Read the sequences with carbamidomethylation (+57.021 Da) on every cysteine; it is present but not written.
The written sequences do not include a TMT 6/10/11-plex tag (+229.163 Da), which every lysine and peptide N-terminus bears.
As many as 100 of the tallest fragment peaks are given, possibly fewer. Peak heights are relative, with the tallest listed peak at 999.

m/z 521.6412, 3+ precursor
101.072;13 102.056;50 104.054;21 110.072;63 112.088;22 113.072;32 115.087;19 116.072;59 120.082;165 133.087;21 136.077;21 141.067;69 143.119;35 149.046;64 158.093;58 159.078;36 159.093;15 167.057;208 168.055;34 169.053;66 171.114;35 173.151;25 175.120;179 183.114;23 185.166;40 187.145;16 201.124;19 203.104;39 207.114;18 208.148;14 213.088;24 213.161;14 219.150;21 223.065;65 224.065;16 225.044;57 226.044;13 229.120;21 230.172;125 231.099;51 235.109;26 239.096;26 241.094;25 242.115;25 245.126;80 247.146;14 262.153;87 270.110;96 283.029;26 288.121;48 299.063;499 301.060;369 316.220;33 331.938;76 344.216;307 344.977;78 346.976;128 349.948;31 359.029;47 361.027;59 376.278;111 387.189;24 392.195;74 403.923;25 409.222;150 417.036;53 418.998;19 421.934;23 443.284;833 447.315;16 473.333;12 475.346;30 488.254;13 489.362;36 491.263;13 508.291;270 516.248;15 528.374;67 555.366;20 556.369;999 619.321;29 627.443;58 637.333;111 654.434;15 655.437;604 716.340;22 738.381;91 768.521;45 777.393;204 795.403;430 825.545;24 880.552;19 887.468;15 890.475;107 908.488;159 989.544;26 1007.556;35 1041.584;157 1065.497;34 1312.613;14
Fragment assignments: 556.369 -> b3 | 443.284 -> b2 | 655.437 -> b4 | 795.403 -> y7 | 344.216 -> b1 | 508.291 -> y4 | 777.393 -> y7-H2O | 175.120 -> y1 | 120.082 -> F immonium | 908.488 -> y8 | 409.222 -> y3 | 230.172 -> tag ion | 637.333 -> y5 | 890.475 -> y8-H2O | 270.110 -> internal GTE-H2O | 738.381 -> y6 | 262.153 -> y2 | 245.126 -> y2-NH3 | 392.195 -> y3-NH3 | 141.067 -> internal GT-H2O | 528.374 -> a3 | 627.443 -> a4 | 158.093 -> y1-NH3 | 231.099 -> internal TE | 102.056 -> E immonium | 288.121 -> internal GTE | 768.521 -> b5 | 185.166 -> internal VL-CO | 203.104 -> internal TE-CO | 159.078 -> internal GT | 1007.556 -> y9 | 143.119 -> internal IG-CO | 171.114 -> internal IG | 316.220 -> a1 | 619.321 -> y5-H2O | 989.544 -> y9-H2O | 235.109 -> internal FS | 825.545 -> b6 | 213.088 -> internal TE-H2O | 387.189 -> internal GTEV | 112.088 -> R-NH3 immonium | 229.120 -> internal EV | 219.150 -> internal VF-CO | 201.124 -> internal EV-CO | 207.114 -> internal FS-CO | 213.161 -> internal VL | 247.146 -> internal VF | 491.263 -> y4-NH3
Candidate: NVLVIGTEVFSR (0.99)
Molecular formula: C68[13C]4H120N17[15N]O20; Share of listed intensity explained: 68%; Cleavages seen: 11 of 11; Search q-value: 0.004; Species: Cupriavidus necator; Precursor neutral mass: 1561.902 Da; Residues whose order the peaks leave open: none

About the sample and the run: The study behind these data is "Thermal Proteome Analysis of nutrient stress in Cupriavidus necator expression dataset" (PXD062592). Source organism: Cupriavidus necator H16. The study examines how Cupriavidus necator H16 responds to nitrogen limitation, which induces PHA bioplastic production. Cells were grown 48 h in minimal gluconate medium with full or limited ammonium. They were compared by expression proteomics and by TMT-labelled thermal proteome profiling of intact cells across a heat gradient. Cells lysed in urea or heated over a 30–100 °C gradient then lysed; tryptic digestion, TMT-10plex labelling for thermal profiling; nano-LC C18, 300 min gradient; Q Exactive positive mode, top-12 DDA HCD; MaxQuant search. The proteins were cleaved with trypsin. Spectra were acquired on Q Exactive. Multiply charged fragments may be listed at their singly charged m/z, since the data were charge-deconvoluted.